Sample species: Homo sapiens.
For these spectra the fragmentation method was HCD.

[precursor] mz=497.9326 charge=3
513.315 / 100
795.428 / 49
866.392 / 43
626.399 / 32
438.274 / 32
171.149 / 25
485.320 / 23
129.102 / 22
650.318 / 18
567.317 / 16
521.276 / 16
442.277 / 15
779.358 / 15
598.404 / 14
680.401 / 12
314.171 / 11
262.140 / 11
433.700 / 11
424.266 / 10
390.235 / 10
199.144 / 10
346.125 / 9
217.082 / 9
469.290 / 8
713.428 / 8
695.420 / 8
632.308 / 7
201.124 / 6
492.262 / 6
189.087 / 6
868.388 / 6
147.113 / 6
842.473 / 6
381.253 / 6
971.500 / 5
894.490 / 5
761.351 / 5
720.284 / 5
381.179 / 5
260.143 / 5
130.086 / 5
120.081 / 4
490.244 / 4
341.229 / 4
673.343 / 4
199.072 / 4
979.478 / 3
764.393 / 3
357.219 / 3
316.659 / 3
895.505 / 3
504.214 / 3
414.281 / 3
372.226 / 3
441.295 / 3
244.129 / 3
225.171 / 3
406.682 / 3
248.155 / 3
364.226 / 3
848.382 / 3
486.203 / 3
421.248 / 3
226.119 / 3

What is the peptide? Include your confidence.
RLATALSEEMKDK
Posterior probability: 0.99

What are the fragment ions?
b5	513.315
y7	866.392
b6	626.399
a5	485.320
y1-H2O	129.102
y5	650.318
y4	521.276
b4	442.277
y6	779.358
a6	598.404
y2	262.140
y7++	433.700
b4-H2O	424.266
y3	390.235
internal SEE	346.125
internal SE	217.082
b7	713.428
b7-H2O	695.420
y5-H2O	632.308
internal LS	201.124
p-NH3+++	492.262
internal SE-CO	189.087
y1	147.113
b8	842.473
y6-H2O	761.351
y6-H2O++	381.179
internal MK	260.143
y1-NH3	130.086
y8++	490.244
b3	341.229
b12++	673.343
internal SE-H2O	199.072
y8	979.478
b7++	357.219
y5-H2O++	316.659
internal EMKD	504.214
a4	414.281
y3-H2O	372.226
y2-H2O	244.129
b5-H2O++	248.155
y7-H2O	848.382

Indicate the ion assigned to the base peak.
The signal at m/z 513.315 is annotated b5: the first 5 residues (RLATA), charge 1+.

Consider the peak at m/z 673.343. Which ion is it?
m/z 673.343 is b12++: the first 12 residues (RLATALSEEMKD), charge 2+.

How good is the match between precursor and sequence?
Calculated m/z 497.9327 implies an error of -0.2 ppm.

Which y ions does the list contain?
y1, y2, y3, y4, y5, y6, y7 and y8.